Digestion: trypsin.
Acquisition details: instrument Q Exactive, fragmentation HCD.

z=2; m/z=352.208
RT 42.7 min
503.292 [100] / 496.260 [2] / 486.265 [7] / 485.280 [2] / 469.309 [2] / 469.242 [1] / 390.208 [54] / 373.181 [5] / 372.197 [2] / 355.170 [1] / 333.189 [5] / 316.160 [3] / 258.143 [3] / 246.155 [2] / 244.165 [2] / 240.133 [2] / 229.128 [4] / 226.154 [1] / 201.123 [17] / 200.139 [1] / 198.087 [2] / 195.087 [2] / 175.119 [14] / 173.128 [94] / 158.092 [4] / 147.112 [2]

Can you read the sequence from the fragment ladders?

Precursor: m/z 352.208; charge: 2+; neutral mass: 702.401 Da.

From a start of water plus a proton (19.018), the y ions read from the C-terminal end:
y1 175.119: +156.101 = R
y2 246.155: +71.036 = A
y3 333.189: +87.034 = S
y4 390.208: +57.019 = G
y5 503.292: +113.084 = L/I
The gap from the last y ion to the whole peptide (MH+) is 200.12, which corresponds to a gap, perhaps L/I + S, or T + V

What the steps support is [gap 200.12]LGSAR; they leave the rest open. L = Leu or Ile.

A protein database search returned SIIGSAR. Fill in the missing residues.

200.12 = SI (calculated 200.116)
Its calculated mass is 702.402 Da, and the precursor gives 702.401.

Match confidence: 0.99
Peak assignments: {"y1": 175.119, "y2": 246.155, "y3": 333.189, "y4": 390.208, "y5": 503.292, "b2": 201.123, "y1-NH3": 158.092, "y2-NH3": 229.128, "y3-NH3": 316.160, "y4-H2O": 372.197, "y4-NH3": 373.181, "y5-H2O": 485.280, "y5-NH3": 486.265, "a2": 173.128, "internal IGS-H2O": 240.133, "internal IGS": 258.143}